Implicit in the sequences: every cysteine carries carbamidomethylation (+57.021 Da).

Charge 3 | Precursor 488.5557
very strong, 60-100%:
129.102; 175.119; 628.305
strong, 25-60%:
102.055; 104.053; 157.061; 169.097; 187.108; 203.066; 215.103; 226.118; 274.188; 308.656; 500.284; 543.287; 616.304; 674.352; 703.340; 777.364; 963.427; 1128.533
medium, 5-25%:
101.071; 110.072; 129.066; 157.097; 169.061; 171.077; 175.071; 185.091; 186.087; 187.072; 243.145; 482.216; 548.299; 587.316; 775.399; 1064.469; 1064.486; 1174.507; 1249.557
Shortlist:
- VDGQTGENDMNKR	0.99
Mods: none; Chemical formula: C56H94N20O24S; Calculated mass: 1462.6471 Da; Intensity explained: 35%; Bonds covered: 6 of 12; From protein: [F-actin]-monooxygenase MICAL2 (MICAL2, O94851); Residues: 666-678; Taxon: Homo sapiens; Order taken from the database: V1-D2, G3-Q4, G6-E7, N8-D9, M10-K12
Ion assignments: y1 = 175.119 | y4 = 548.299 | y6 = 777.364 | y8 = 963.427 | y8++ = 482.216 | y9 = 1064.486 | y11 = 1249.557 | b2 = 215.103 | y10-H2O = 1174.507 | a2 = 187.108 | imm(Q) = 101.071 | imm(E) = 102.055 | imm(M) = 104.053

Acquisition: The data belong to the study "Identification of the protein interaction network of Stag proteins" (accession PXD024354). Sample species: Homo sapiens. Sample conditions: strain: HCT116 RAD21-mAID-mClover OsTIR1; material: chromatin-bound protein immunoprecipitate. Digestion: trypsin. The peptides were measured on Q Exactive. Note that fragments of known charge are reported as if singly charged.